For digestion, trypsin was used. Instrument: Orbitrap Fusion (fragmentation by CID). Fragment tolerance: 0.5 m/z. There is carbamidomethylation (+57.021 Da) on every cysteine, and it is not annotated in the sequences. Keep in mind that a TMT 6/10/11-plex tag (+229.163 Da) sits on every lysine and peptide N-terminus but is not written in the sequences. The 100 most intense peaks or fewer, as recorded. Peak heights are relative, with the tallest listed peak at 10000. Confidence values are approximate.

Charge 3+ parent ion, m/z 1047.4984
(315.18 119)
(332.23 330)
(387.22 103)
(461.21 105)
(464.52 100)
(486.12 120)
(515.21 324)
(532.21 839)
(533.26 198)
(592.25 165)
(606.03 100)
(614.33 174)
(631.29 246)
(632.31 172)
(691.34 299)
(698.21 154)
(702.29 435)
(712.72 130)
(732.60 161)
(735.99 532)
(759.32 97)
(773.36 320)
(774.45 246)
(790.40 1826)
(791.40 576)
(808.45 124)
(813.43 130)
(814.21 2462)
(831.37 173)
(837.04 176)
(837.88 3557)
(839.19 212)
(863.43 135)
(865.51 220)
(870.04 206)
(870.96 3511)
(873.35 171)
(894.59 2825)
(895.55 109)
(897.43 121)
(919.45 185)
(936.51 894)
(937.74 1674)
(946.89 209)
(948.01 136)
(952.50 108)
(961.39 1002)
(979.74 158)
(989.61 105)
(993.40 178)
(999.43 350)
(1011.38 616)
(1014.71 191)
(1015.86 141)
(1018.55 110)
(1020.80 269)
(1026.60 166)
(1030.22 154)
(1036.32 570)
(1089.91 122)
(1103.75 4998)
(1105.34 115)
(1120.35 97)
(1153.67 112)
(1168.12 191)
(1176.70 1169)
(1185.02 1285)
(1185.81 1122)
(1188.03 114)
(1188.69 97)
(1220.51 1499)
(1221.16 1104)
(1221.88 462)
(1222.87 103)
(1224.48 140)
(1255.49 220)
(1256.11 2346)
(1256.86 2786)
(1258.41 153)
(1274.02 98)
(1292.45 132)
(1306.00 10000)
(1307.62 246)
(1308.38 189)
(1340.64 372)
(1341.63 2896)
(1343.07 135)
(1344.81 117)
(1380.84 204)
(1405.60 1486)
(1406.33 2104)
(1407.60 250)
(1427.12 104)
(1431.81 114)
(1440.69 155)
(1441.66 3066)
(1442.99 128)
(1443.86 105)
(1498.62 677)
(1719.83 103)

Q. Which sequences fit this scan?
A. YAQVVPEM(+15.99)TDHPDYEAIYAAVAEANQ
Est. probability: 0.99
Alternatives: none in contention

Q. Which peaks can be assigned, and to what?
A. 332.23 is y3; 515.21 is y5-NH3; 532.21 is y5; 533.26 is y5 13C; 631.29 is y6; 691.34 is b4; 702.29 is y7; 773.36 is y8; 790.40 is b5; 791.40 is b5 13C; 936.51 is y9; 946.89 is b14^2; 999.43 is b7-NH3; 1011.38 is b15^2; 1185.02 is b18^2; 1220.51 is b19^2; 1255.49 is b20^2; 1340.64 is b22^2; 1405.60 is b23^2; 1498.62 is b11-H2O

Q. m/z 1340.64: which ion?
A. The ion at m/z 1340.64 is b22^2, corresponding to the first 22 residues (YAQVVPEMTDHPDYEAIYAAVA), charge 2+.

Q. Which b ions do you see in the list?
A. b4, b5, b14, b15, b18, b19, b20, b22 and b23.